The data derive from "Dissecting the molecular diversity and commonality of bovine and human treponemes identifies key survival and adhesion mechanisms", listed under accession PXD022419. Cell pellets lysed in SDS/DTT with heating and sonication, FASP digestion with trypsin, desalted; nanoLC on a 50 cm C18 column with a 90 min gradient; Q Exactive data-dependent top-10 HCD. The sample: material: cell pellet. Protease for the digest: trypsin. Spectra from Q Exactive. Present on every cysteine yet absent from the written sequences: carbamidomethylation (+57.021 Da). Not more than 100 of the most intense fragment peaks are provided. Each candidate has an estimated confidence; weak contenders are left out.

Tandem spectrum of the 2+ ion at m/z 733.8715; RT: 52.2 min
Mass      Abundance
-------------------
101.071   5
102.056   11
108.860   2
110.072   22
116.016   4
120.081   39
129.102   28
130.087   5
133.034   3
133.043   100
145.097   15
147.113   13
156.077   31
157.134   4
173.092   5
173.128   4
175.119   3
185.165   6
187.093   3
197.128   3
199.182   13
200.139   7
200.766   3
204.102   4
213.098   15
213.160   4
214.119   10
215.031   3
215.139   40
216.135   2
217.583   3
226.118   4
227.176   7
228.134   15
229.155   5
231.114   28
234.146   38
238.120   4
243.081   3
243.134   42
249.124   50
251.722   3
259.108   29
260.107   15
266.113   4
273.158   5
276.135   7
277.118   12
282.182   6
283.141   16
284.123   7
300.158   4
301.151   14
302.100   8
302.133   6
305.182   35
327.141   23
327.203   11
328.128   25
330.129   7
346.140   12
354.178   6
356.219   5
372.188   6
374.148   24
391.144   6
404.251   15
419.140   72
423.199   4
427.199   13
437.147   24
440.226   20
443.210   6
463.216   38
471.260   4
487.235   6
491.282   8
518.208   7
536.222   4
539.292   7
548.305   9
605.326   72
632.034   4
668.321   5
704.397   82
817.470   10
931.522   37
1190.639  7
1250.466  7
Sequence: EFCVNIVGGSVASK
Posterior probability: 0.99
Lower-ranked matches: -
PTMs: only the fixed ones | Molecular formula: C63H103N17O21S | Theoretical neutral mass: 1465.7235 Da | Bonds covered: 12 of 13 | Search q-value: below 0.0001 | Measured neutral mass: 1465.728 Da | Order not shown by the fragments: E1-F2
Peak annotations: 102.056 = a1 | 120.081 = Imm-F | 129.102 = y1-H2O | 130.087 = y1-NH3 | 133.043 = Imm-C(cam) | 147.113 = y1 | 185.165 = int(IV-CO) | 200.139 = int(NI-CO) | 213.160 = int(IV) | 214.119 = int(VN) | 216.135 = y2-H2O | 228.134 = int(NI) | 234.146 = y2 | 249.124 = a2 | 259.108 = b2-H2O | 260.107 = int(CV) | 277.118 = b2 | 301.151 = int(VGGS) | 305.182 = y3 | 327.203 = int(VNI) | 374.148 = int(CVN) | 404.251 = y4 | 419.140 = b3-H2O | 437.147 = b3 | 487.235 = int(CVNI) | 491.282 = y5 | 518.208 = b4-H2O | 536.222 = b4 | 548.305 = y6 | 605.326 = y7 | 704.397 = y8 | 817.470 = y9 | 931.522 = y10